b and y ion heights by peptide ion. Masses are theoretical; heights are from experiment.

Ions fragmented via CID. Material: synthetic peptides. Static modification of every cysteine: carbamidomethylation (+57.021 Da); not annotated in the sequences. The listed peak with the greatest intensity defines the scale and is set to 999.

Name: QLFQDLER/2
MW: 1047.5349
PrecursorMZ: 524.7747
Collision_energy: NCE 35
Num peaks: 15
175.12 290 y1+
242.15 150 b2+
304.16 360 y2+
330.67 90 y5++
389.22 160 b3+
404.20 839 y6++
417.25 400 y3+
460.75 40 y7++
532.27 999 y4+
632.30 60 b5+
660.33 659 y5+
745.39 20 b6+
807.40 639 y6+
874.43 140 b7+
920.48 20 y7+

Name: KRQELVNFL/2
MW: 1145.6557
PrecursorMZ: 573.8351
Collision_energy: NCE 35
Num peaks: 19
271.66 20 b4++
279.17 210 y2+
285.20 40 b2+
328.20 20 b5++
377.73 50 b6++
393.21 90 y3+
413.26 30 b3+
434.75 310 b7++
492.28 80 y4+
508.29 999 b8++
509.79 30 y8++
542.30 190 b4+
605.37 20 y5+
655.39 230 b5+
754.46 709 b6+
862.47 10 y7+
868.50 260 b7+
1015.57 30 b8+
1018.57 60 y8+

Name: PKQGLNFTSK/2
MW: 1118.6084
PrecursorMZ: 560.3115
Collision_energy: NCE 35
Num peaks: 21
226.15 420 b2+
234.14 100 y2+
335.19 70 y3+
354.21 250 b3+
355.20 40 y6++
411.24 10 b4+
443.74 10 b8++
447.74 20 y8++
482.26 70 y4+
487.26 40 b9++
511.79 579 y9++
524.32 100 b5+
596.30 140 y5+
638.36 50 b6+
709.39 70 y6+
766.41 749 y7+
785.43 80 b7+
886.48 180 b8+
894.47 999 y8+
973.51 110 b9+
1022.56 40 y9+

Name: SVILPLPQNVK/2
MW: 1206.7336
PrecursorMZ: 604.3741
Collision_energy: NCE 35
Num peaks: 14
187.11 30 b2+
300.19 290 b3+
398.24 100 y7++
413.28 320 b4+
454.78 100 y8++
510.33 20 b5+
511.32 120 y9++
585.34 80 y5+
623.41 50 b6+
698.42 10 y6+
795.47 999 y7+
908.56 90 y8+
1021.64 30 y9+
1061.64 20 b10+